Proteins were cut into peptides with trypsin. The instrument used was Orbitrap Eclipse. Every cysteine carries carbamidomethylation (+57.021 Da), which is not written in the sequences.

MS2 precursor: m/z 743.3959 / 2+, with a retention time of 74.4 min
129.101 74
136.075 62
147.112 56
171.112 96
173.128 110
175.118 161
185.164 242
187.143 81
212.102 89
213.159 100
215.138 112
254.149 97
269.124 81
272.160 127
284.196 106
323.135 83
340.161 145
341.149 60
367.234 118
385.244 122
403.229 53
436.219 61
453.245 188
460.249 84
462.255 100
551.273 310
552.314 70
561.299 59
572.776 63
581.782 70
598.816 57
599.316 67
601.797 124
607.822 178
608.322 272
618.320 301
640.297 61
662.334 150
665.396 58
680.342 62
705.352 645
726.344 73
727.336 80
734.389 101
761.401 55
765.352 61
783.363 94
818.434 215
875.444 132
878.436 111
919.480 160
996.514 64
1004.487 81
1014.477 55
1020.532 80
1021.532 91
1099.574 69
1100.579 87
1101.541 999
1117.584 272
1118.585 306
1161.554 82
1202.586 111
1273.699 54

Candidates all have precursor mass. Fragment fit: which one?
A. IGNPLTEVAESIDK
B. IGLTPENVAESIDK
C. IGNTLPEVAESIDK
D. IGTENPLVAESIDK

B (IGLTPENVAESIDK).

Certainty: almost certain, 99%
Fragment ions: 147.112 -> y1 +K, 462.255 -> y4 +SID, 662.334 -> y6 +AE, 761.401 -> y7 +V, 875.444 -> y8 +N, 1004.487 -> y9 +E, 1101.541 -> y10 +P, 551.273 -> y10(2+), 1202.586 -> y11 +T, 601.797 -> y11(2+), 171.112 -> b2 +IG, 284.196 -> b3 +L, 385.244 -> b4 +T, 129.101 -> y1-18, 367.234 -> b4-18, 734.389 -> p-18(2+), 254.149 -> int(GLT-18), 272.160 -> int(GLT)